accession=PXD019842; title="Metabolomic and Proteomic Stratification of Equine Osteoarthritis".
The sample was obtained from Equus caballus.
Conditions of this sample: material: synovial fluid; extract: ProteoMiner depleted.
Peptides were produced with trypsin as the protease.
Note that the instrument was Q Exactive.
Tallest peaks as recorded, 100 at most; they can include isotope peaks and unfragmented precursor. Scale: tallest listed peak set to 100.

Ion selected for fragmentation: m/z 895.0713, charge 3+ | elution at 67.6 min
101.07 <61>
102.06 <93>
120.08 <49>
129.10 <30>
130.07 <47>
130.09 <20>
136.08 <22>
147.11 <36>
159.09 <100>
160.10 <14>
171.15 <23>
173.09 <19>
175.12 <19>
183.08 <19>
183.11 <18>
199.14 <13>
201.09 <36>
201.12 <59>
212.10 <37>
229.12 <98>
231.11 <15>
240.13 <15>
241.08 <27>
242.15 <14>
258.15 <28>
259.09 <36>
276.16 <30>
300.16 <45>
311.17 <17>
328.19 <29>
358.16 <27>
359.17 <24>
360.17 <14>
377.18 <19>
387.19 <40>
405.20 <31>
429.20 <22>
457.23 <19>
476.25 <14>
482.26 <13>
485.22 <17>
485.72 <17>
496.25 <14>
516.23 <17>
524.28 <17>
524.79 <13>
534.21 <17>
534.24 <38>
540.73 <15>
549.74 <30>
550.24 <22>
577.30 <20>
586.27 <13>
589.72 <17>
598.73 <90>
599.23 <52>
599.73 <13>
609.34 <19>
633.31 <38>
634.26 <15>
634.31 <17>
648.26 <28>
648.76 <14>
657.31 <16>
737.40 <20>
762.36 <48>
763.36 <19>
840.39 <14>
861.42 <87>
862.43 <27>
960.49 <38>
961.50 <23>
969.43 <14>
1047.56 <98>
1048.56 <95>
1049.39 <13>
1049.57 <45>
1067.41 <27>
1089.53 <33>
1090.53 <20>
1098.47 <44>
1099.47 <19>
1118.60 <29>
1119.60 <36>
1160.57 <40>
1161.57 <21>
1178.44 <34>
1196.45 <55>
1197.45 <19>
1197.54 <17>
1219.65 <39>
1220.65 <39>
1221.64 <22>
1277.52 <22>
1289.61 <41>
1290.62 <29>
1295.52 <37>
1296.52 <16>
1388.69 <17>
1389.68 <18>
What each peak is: 147.11: y1 +K, 276.16: y2 +E, 405.20: y3 +E, 534.24: y4 +E, 633.31: y5 +V, 762.36: y6 +E, 861.42: y7 +V, 960.49: y8 +V, 1089.53: y9 +E, 1160.57: y10 +A, 1289.61: y11 +E, 1388.69: y12 +V, 1067.41: b9, 534.21: b9++, 1196.45: b10 +E, 598.73: b10++, 1295.52: b11 +V, 648.26: b11++, 129.10: y1-H2O, 130.09: y1-NH3, 387.19: y3-H2O, 516.23: y4-H2O, 496.25: b5-NH3, 840.39: b8-H3PO4, 969.43: b9-H3PO4, 1049.39: b9-H2O, 485.22: b9-H3PO4++, 1098.47: b10-H3PO4, 1178.44: b10-H2O, 549.74: b10-H3PO4++, 589.72: b10-H2O++, 1197.54: b11-H3PO4, 1277.52: b11-H2O, 102.06: a1, 258.15: a3, 171.15: internal VV-CO, 173.09: internal EA-CO, 183.08: internal EA-H2O, 199.14: internal VV, 201.09: internal EA, 201.12: internal EV-CO, 229.12: internal EV, 241.08: internal EE-H2O, 259.09: internal EE, 300.16: internal VEA, 328.19: internal EVV, 358.16: internal EEV, 429.20: internal VEAE, 457.23: internal EEVV, 485.72: b9-H3PO4++ isotope, 550.24: b10-H3PO4++ isotope, 599.23: b10++ isotope, 599.73: b10++ 2nd isotope, 634.31: y5 isotope, 648.76: b11++ isotope, 763.36: y6 isotope, 862.43: y7 isotope, 961.50: y8 isotope, 1090.53: y9 isotope, 1099.47: b10-H3PO4 isotope, 1161.57: y10 isotope, 1197.45: b10 isotope, 1290.62: y11 isotope, 1296.52: b11 isotope, 1389.68: y12 isotope
Possible sequences:
#1 EGVRAS(+79.97)EEEEVVEAEVVEVEEEK [good]
Chemical formula: C108H176N27O50P | Calculated mass: 2682.1797 Da | Error: +4.6 ppm | Backbone bonds with an ion: 14 of 22 | From protein: Serpin family A member 10 (SERPINA10, A0A5F5Q4D2) | Location: 67-89 | Taxon: Equus caballus | Measured neutral mass: 2682.192 Da | Order not shown by the fragments: E1-E9